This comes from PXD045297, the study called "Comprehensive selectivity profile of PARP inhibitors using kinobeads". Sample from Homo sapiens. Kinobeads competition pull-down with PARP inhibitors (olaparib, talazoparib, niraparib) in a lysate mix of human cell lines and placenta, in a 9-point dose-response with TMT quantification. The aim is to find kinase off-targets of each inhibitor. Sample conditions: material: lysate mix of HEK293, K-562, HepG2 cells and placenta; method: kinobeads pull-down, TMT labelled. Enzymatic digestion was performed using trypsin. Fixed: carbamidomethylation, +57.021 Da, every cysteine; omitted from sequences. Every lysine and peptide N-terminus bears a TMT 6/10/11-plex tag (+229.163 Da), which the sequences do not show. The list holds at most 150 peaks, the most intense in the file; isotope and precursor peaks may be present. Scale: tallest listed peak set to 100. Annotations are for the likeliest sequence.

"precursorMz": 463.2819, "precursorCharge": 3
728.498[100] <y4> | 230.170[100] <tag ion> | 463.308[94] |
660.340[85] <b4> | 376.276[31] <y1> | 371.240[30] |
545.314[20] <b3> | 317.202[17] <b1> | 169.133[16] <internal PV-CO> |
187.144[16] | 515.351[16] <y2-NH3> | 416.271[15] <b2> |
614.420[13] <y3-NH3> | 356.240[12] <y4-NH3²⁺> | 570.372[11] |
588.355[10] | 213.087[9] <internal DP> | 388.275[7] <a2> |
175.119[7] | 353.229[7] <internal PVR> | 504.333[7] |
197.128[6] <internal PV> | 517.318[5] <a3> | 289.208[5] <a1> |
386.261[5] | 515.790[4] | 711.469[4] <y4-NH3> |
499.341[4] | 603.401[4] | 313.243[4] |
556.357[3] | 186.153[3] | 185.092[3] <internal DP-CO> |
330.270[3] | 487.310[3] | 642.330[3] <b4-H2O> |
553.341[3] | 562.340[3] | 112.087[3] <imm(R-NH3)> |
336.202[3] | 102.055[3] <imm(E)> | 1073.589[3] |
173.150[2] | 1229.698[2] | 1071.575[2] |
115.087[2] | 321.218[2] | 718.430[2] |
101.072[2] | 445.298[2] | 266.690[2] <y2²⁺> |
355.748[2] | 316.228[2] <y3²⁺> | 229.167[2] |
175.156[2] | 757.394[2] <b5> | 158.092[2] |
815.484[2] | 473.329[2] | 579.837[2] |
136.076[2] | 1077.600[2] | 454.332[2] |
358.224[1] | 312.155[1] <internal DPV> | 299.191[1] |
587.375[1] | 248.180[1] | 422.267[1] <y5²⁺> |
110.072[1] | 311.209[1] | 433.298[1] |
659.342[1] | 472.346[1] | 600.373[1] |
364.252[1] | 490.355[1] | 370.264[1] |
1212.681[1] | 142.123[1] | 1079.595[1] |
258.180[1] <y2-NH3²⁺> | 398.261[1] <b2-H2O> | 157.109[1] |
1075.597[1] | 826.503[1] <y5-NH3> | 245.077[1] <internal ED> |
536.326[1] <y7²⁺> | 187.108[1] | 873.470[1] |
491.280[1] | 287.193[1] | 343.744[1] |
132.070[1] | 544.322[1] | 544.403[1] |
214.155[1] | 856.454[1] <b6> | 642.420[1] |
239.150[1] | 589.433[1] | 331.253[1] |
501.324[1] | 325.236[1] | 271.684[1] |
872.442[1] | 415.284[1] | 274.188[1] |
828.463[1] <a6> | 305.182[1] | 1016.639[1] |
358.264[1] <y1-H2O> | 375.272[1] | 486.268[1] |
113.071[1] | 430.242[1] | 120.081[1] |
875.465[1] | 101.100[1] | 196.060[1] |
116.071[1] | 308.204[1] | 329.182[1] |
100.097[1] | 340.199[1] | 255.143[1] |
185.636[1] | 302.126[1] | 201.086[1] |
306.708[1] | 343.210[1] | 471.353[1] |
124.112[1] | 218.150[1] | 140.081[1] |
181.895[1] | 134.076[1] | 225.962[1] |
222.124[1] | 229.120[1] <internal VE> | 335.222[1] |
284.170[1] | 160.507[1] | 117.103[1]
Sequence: SVEDPVRK
Conf.: 99%
Could also be: none found
Mods: only the fixed ones
Molecular formula: C55[13C]8H108N14[15N]2O18
Intensity explained: 62%
Protein match: Eukaryotic translation initiation factor 3 subunit J (EIF3J, O75822)
Location: 20-27
Organism: Homo sapiens
Measured neutral mass: 1386.824 Da
Cleavage: one end was not made by the enzyme